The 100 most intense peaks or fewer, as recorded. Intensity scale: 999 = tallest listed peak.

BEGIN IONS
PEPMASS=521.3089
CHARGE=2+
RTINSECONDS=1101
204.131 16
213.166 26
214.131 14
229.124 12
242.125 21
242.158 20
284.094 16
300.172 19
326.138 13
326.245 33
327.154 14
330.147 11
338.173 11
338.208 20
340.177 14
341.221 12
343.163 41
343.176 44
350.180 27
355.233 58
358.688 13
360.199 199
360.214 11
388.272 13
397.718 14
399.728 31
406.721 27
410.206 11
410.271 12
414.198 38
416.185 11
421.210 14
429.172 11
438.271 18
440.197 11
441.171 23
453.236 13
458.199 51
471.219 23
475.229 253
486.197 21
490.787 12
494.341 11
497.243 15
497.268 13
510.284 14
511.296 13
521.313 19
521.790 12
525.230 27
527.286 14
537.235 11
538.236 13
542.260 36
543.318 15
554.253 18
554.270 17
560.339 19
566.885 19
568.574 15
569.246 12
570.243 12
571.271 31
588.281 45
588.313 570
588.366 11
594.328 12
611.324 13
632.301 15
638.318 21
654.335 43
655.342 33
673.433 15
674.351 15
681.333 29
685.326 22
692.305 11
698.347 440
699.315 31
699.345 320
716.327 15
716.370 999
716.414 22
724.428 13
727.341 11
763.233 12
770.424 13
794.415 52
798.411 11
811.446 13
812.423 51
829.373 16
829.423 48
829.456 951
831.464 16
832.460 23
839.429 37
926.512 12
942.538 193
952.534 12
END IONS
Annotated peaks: 360.199 (y3+), 475.229 (y4+), 588.313 (y5+), 716.370 (y6+), 358.688 (y6++), 829.456 (y7+), 942.538 (y8+), 326.245 (b3+), 343.176 (y3-NH3+), 458.199 (y4-NH3+), 350.180 (y6-NH3++), 811.446 (y7-H2O+), 812.423 (y7-NH3+), 406.721 (y7-NH3++), 343.163 (internal IDN), 355.233 (internal LLQ), 414.198 (internal IDNA), 471.219 (internal QIDN)
Proposed peptide: VLLQIDNAR, probability 45%; alternatively IVLQIDNAR, probability 30%; alternatively VILQIDNAR, probability 20%
Neutral mass: 1040.603 Da

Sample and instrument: Protease: trypsin. Spectrometer: timsTOF Pro.